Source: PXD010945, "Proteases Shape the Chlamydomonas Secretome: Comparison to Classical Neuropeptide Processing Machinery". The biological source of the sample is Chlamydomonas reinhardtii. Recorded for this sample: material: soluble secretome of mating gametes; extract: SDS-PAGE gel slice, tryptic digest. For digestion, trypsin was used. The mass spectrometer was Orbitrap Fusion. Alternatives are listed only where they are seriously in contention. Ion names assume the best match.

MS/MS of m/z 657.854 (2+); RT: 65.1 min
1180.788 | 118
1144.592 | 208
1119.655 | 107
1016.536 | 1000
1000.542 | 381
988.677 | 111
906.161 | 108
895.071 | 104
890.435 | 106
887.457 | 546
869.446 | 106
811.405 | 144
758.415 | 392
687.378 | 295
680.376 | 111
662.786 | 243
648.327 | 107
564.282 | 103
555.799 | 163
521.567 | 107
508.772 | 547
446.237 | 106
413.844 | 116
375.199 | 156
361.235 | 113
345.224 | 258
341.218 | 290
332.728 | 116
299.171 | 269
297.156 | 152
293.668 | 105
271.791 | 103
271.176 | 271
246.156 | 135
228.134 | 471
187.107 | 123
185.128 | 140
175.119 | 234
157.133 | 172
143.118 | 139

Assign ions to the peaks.
887.457 = y8, 758.415 = y7, 1000.542 = y9, 687.378 = y6, 175.119 = y1, 555.799 = y10-H2O^2+, 375.199 = y3, 297.156 = b3-H2O, 246.156 = y2, 187.107 = b2, 869.446 = y8-H2O, 446.237 = y4

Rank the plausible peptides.
VSQLEAQLAEAR
Match confidence: high, 99%
Runners-up: none

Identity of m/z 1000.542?
Ion y9 is the peak at m/z 1000.542: the last 9 residues (LEAQLAEAR), charge 1+.

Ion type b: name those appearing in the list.
b2.

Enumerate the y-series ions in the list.
y1, y2, y3, y4, y6, y7, y8 and y9.

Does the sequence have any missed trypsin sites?
No missed cleavages.